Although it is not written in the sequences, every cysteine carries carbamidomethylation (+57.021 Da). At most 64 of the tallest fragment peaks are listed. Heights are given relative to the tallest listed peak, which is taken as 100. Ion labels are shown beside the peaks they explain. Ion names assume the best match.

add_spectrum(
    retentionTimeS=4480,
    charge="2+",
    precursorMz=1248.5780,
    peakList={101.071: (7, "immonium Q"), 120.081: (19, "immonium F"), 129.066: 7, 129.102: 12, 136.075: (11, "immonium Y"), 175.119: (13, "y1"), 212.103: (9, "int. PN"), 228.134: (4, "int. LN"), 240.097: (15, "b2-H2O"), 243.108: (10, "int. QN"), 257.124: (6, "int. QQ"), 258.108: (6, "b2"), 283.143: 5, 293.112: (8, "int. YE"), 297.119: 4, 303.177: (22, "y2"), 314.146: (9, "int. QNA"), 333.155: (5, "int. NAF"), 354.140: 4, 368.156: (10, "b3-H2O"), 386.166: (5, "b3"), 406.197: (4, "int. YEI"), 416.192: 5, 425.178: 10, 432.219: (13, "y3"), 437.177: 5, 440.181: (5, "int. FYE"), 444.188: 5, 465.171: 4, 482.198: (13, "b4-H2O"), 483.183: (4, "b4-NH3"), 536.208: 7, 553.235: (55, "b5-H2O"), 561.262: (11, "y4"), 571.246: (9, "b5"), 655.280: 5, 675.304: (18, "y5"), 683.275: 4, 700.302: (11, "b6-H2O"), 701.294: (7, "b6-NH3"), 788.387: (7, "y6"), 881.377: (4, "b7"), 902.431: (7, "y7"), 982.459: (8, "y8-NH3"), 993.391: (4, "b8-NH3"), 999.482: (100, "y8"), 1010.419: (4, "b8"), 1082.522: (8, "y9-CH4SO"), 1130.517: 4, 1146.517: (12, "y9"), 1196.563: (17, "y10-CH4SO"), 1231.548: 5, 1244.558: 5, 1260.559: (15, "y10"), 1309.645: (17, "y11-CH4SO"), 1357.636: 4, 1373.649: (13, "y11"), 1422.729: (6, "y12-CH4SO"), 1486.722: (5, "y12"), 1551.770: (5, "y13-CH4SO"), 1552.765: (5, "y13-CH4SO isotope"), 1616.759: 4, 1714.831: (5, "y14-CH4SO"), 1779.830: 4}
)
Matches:
- EQQNAFYEILNM[Oxidation]PNLNEEQR | 0.99
Chemical formula: C106H162N30O38S; Calculated monoisotopic mass: 2495.1387 Da; Precursor error: +1.1 ppm; Order not shown by the fragments: E1-Q2, N4-A5, F6-Y7

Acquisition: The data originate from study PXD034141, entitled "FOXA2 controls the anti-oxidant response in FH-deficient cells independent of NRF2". The sample derives from Mus musculus. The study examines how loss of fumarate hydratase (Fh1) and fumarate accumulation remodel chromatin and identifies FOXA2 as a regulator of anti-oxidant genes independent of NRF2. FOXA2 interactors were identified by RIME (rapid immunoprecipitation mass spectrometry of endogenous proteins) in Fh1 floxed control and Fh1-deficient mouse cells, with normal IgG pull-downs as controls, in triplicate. Sample conditions: strain: Fh1-/- clone 1 cell line; material: cells; genotype: Fh1 knockout; time: 48 hours culture; extract: RIME immunoprecipitation, on-bead tryptic digest. Protease for the digest: trypsin. Which instrument and fragmentation? Q Exactive HF and HCD.